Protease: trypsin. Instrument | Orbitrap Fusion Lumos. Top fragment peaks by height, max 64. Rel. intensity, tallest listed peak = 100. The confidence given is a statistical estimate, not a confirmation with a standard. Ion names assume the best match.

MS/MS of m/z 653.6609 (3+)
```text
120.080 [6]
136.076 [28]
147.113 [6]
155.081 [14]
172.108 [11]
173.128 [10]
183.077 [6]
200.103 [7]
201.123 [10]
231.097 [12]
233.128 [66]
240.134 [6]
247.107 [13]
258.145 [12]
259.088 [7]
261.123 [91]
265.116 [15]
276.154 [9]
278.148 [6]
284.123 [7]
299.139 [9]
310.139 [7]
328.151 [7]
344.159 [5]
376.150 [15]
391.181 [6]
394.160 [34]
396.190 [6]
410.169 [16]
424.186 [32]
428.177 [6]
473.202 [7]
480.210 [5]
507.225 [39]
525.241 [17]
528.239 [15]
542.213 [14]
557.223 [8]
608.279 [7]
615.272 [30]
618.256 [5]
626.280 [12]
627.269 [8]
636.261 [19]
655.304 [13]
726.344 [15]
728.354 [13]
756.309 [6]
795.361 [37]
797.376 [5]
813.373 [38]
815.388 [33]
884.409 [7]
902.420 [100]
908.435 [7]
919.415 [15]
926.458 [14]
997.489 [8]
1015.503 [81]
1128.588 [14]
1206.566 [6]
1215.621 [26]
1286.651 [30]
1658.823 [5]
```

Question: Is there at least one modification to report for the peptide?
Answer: Negative.

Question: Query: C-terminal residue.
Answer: K, that is, lysine.

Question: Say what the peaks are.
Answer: y1 147.113; y2 276.154; y3 391.181; y4 528.239; y5 615.272; y6 728.354; y7 815.388; y8 902.420; y9 1015.503; y10 1128.588; y11 1215.621; y12 1286.651; y16 1658.823; b2 200.103; b5 473.202; y2-H2O 258.145; y7-H2O 797.376; y8-H2O 884.409; y9-H2O 997.489; b2-NH3 183.077; b3-NH3 284.123; b6-H2O 542.213; b7-H2O 655.304; b8-H2O 726.344; b9-H2O 813.373; b10-H2O 926.458; a2 172.108; SL-CO internal 173.128; SL internal 201.123

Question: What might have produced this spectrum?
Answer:
* QATDGSLASILSSLSHDEK, probability 0.99